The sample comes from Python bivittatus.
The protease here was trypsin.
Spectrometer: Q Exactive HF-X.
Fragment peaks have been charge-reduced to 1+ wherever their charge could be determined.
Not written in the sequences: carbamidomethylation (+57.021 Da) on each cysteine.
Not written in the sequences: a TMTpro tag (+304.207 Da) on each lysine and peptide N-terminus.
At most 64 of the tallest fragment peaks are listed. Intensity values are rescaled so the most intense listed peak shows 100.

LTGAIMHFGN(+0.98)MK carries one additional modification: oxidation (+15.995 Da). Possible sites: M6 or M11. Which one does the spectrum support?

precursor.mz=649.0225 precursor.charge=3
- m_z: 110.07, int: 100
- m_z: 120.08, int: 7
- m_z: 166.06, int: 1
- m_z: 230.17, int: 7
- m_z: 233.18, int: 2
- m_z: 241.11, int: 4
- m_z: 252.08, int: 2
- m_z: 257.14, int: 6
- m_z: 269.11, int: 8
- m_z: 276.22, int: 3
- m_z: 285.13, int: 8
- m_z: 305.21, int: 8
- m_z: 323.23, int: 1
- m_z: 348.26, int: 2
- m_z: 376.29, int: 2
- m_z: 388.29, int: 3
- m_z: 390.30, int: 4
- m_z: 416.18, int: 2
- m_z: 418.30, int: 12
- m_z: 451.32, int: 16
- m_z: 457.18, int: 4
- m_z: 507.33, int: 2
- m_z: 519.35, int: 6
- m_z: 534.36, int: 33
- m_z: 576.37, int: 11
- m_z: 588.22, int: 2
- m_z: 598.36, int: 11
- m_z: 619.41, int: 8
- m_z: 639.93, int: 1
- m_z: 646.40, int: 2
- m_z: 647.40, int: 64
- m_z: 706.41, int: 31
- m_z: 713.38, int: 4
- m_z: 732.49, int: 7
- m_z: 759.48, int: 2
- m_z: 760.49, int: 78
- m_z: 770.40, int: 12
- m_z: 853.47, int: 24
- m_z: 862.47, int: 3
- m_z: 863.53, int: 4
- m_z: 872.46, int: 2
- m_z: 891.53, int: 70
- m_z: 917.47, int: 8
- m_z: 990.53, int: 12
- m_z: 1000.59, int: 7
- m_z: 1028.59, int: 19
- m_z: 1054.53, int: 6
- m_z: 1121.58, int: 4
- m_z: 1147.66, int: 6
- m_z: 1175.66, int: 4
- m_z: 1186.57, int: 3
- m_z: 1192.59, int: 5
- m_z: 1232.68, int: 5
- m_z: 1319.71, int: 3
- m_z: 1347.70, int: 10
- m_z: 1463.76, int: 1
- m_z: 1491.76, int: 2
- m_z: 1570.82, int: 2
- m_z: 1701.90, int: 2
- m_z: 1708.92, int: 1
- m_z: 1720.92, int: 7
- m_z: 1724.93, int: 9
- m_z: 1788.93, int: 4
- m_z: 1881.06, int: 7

y4 at 770.40, b6 at 891.53 and b7 at 1028.59 will fit M11 but will not fit M6. M11 is the site: LTGAIMHFGN(+0.98)M(+15.99)K.

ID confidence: near certain, 99%
Fragment assignments:
m/z 451.32: y1
m/z 598.36: y2
m/z 713.38: y3
m/z 770.40: y4
m/z 917.47: y5
m/z 1054.53: y6
m/z 418.30: b1
m/z 519.35: b2
m/z 576.37: b3
m/z 647.40: b4
m/z 760.49: b5
m/z 891.53: b6
m/z 1028.59: b7
m/z 1175.66: b8
m/z 1232.68: b9
m/z 1347.70: b10
m/z 534.36: y2-CH4SO
m/z 706.41: y4-CH4SO
m/z 853.47: y5-CH4SO
m/z 990.53: y6-CH4SO
m/z 1121.58: y7-CH4SO
m/z 1463.76: y11-CH4SO
m/z 390.30: a1
m/z 619.41: a4
m/z 732.49: a5
m/z 863.53: a6
m/z 1000.59: a7
m/z 1147.66: a8
m/z 1319.71: a10
m/z 241.11: MH-CO internal
m/z 257.14: HF-CO internal
m/z 269.11: MH internal
m/z 285.13: HF internal
m/z 416.18: MHF internal
m/z 457.18: HFGN(+0.98) internal
m/z 110.07: Imm-H
m/z 120.08: Imm-F
m/z 305.21: intact tag